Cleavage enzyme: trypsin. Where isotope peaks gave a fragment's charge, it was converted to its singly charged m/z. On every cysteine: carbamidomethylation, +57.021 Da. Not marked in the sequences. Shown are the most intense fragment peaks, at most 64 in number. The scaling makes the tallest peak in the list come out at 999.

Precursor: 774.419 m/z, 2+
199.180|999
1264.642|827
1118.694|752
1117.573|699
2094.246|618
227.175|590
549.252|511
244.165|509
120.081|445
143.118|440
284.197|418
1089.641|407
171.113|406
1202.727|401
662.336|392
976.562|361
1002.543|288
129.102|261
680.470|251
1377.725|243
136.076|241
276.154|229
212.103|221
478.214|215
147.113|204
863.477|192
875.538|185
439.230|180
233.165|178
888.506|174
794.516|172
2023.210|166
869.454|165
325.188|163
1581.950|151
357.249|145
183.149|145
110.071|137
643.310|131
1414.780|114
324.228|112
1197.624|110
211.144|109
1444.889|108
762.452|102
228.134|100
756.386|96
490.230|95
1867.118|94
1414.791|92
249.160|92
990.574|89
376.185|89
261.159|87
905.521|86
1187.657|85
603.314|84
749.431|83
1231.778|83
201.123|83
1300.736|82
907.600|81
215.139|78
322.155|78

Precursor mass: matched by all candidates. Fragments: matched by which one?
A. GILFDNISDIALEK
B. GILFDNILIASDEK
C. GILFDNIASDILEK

B, namely GILFDNILIASDEK. How many b and y ions does each candidate match? 9 for A, 12 for B and 9 for C.

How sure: 99%
Fragment annotation:
| m/z | ion |
|---|---|
| 1264.64 | y11 |
| 1117.57 | y10 |
| 549.25 | y5 |
| 120.08 | Imm-F |
| 143.12 | a2 |
| 284.20 | b3 |
| 171.11 | b2 |
| 662.34 | y6 |
| 1002.54 | y9 |
| 129.10 | y1-H2O |
| 1377.73 | y12 |
| 276.15 | y2 |
| 478.21 | y4 |
| 147.11 | y1 |
| 888.51 | y8 |
| 643.31 | b6-NH3 |
| 756.39 | b7-NH3 |
| 490.23 | int. LFDN |
| 376.19 | int. LFD |